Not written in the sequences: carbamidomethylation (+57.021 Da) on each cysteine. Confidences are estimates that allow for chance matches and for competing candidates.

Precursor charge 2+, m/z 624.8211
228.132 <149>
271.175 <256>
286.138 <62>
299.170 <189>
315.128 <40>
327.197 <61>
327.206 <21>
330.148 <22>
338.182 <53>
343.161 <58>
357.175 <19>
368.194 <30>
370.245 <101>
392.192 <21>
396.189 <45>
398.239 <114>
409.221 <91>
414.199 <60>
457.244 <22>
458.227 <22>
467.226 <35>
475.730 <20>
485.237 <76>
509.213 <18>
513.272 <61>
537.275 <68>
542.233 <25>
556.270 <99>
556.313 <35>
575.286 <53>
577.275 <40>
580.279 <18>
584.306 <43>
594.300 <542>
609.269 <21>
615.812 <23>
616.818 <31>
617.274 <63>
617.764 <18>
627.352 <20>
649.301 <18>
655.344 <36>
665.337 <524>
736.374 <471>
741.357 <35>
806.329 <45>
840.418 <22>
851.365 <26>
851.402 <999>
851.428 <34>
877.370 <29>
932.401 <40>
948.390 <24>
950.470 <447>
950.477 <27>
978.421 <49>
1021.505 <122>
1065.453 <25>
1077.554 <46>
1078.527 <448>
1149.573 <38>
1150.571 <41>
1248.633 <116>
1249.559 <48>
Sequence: VAGAVDAAGQAYR
How sure: 99%
Mass error: +1.4 ppm; Share of listed intensity explained: 83%; Backbone bonds with an ion: 11 of 12; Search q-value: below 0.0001; Protein match: tRNA uridine 5-carboxymethylaminomethyl modification enzyme MnmG (mnmG, B8GW33); Observed mass: 1247.628 Da
Fragment annotation:
228.132 <149> b3
271.175 <256> a4
286.138 <62> int AVD
299.170 <189> b4
315.128 <40> int DAAG
327.197 <61> unknown
327.206 <21> unknown
330.148 <22> unknown
338.182 <53> y2
343.161 <58> int GAVD
357.175 <19> int AVDA
368.194 <30> unknown
370.245 <101> a5
392.192 <21> y3-NH3
396.189 <45> unknown
398.239 <114> b5
409.221 <91> y3
414.199 <60> unknown
457.244 <22> unknown
458.227 <22> unknown
467.226 <35> y9-NH3^2+
475.730 <20> y9^2+
485.237 <76> unknown
509.213 <18> unknown
513.272 <61> b6
537.275 <68> y4
542.233 <25> unknown
556.270 <99> unknown
556.313 <35> a7
575.286 <53> y12^2+
577.275 <40> y5-NH3
580.279 <18> unknown
584.306 <43> b7
594.300 <542> y5
609.269 <21> unknown
615.812 <23> prec-H2O^2+
616.818 <31> unknown
617.274 <63> unknown
617.764 <18> unknown
627.352 <20> unknown
649.301 <18> unknown
655.344 <36> b8
665.337 <524> y6
736.374 <471> y7
741.357 <35> unknown
806.329 <45> unknown
840.418 <22> b10
851.365 <26> unknown
851.402 <999> y8
851.428 <34> unknown
877.370 <29> unknown
932.401 <40> unknown
948.390 <24> unknown
950.470 <447> y9
950.477 <27> unknown
978.421 <49> unknown
1021.505 <122> y10
1065.453 <25> unknown
1077.554 <46> unknown
1078.527 <448> y11
1149.573 <38> y12
1150.571 <41> y12 isotope
1248.633 <116> prec
1249.559 <48> unknown

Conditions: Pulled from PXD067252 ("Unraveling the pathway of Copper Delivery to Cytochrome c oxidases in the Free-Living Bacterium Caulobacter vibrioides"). Sample organism: Caulobacter vibrioides NA1000. The sample: strain: NA1000; material: whole cells. Digest: trypsin. Instrument used: timsTOF Pro.